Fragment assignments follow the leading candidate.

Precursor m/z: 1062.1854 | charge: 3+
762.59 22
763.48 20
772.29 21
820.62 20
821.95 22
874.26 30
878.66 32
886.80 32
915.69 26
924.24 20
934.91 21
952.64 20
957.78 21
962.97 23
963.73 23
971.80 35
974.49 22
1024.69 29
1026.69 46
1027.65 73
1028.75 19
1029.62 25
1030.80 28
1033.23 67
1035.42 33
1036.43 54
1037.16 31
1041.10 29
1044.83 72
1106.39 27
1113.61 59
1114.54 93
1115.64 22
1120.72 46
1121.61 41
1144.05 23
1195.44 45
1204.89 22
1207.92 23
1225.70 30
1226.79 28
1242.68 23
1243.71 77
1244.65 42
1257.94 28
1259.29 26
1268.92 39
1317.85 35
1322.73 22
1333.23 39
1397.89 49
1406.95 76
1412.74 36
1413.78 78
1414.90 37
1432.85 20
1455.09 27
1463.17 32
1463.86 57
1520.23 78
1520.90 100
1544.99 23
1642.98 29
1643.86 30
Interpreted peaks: y8 at 1026.69, y9 +S at 1113.61, y10 +E at 1242.68, y12 +GL at 1412.74, y14 +TQ[+0.9840] at 1642.98, y14++ at 821.95, y15++ +L at 878.66, y16++ +L at 934.91, y18++ +PV at 1033.23, y22++ at 1257.94, b10 at 1120.72, b14++ at 772.29, b17++ +TQ[+0.9840]G at 915.69, b26++ at 1463.17, y10-NH3 at 1225.70, b23-H2O++ at 1259.29, b10 M+1 at 1121.61, y10-NH3 M+1 at 1226.79
Interpretation: GKEDLQTNSFPVLLTQ[+0.9840]GLESNDFEM[+15.9949]LNK
Match confidence: 0.40
Other contenders: GKEDLQTNSFPVLLTQGLESN[+0.9840]DFEM[+15.9949]LNK [0.25]; GKEDLQTNSFPVLLTQGLESNDFEM[+15.9949]LN[+0.9840]K [0.20]; GKEDLQ[+0.9840]TNSFPVLLTQGLESNDFEM[+15.9949]LNK [0.05]
Protein's organism: Homo sapiens

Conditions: The sample was obtained from Homo sapiens. Sample details: strain: HEK293T; material: cells; treatment: bait: MALAT1-targeting guide RNA; method: CARPID proximity labelling, LC-MS/MS. Enzyme: trypsin. Fragment masses are of low resolution, good to about 0.5 m/z.